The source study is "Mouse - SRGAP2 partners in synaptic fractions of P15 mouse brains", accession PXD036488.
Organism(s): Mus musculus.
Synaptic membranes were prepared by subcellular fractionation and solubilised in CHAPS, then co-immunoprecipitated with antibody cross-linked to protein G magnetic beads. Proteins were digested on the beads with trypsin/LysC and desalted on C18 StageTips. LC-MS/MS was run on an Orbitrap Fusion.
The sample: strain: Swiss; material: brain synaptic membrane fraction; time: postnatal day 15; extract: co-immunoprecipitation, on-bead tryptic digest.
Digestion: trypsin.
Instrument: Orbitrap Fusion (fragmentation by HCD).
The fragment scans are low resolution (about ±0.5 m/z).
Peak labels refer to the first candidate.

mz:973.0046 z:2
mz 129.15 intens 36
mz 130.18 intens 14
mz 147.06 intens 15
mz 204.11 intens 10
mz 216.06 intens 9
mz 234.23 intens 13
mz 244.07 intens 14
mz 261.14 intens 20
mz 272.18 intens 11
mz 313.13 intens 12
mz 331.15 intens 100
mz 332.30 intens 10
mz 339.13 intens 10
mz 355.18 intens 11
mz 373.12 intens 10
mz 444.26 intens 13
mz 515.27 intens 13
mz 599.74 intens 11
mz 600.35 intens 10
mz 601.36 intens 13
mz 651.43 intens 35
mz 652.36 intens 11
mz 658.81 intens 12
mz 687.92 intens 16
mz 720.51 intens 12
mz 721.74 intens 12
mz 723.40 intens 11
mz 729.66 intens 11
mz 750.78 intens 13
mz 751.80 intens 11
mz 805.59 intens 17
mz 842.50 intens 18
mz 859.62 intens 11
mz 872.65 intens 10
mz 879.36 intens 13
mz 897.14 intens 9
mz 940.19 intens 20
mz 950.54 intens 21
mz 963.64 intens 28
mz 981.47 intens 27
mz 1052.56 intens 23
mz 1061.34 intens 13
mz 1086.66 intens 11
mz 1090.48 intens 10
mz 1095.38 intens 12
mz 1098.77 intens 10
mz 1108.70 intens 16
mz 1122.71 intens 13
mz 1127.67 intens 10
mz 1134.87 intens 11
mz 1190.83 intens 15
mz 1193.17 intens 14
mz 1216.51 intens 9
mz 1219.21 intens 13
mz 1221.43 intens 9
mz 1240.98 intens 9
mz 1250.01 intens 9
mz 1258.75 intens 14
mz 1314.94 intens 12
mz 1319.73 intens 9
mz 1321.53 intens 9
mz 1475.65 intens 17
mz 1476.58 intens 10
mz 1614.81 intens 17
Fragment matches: 129.15 -> y(1)-H2O; 147.06 -> y(1); 216.06 -> y(2)-H2O; 234.23 -> y(2); 313.13 -> y(3)-H2O; 331.15 -> y(3); 444.26 -> y(4); 515.27 -> y(5); 805.59 -> y(15)++; 981.47 -> y(9); 1052.56 -> y(10); 1061.34 -> b(10); 1614.81 -> b(15)
Matches:
1. STFGNEEQAPLKQALPSK	0.99
Molecular formula: C85H137N23O29; Monoisotopic mass: 1943.9953 Da; Precursor error: -0.3 ppm; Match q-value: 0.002; From protein: Microtubule-associated tumor suppressor candidate 2 homolog (Mtus2, Q3UHD3); Location: 867-884; Protein's organism: Mus musculus; Order not shown by the fragments: S1-F3, G4-Q8, L11-Q13